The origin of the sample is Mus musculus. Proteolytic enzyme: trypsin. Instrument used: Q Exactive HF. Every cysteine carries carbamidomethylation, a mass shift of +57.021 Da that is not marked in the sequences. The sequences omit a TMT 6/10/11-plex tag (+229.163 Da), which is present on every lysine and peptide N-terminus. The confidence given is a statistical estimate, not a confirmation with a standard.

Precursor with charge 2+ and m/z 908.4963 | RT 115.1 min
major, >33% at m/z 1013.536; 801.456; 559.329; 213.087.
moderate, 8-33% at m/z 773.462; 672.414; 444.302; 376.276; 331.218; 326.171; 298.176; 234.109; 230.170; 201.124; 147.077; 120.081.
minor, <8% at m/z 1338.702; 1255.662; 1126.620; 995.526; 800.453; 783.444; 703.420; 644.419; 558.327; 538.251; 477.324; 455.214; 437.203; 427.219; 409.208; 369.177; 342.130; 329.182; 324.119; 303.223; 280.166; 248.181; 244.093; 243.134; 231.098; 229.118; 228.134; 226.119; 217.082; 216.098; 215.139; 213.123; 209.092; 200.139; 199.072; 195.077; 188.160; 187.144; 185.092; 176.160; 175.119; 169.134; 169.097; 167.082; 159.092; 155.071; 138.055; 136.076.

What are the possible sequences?
TIDIEPDIETLLSQ
How sure: near certain

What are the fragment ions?
- 147.077: y1
- 185.092: internal PD-CO
- 187.144: internal TL-CO
- 201.124: internal LS
- 213.087: internal PD
- 215.139: internal TL
- 216.098: y2-H2O
- 217.082: y2-NH3
- 229.118: internal ID
- 230.170: tag ion
- 231.098: internal ET
- 234.109: y2
- 243.134: internal IE
- 303.223: a1
- 324.119: internal EPD-H2O
- 326.171: internal PDI
- 329.182: y3-H2O
- 331.218: b1
- 342.130: internal EPD
- 444.302: b2
- 455.214: internal DIEP
- 559.329: b3
- 644.419: a4
- 672.414: b4
- 773.462: a5
- 783.444: b5-H2O
- 801.456: b5
- 995.526: b7-H2O
- 1013.536: b7
- 1126.620: b8
- 1255.662: b9
- 1338.702: b10-H2O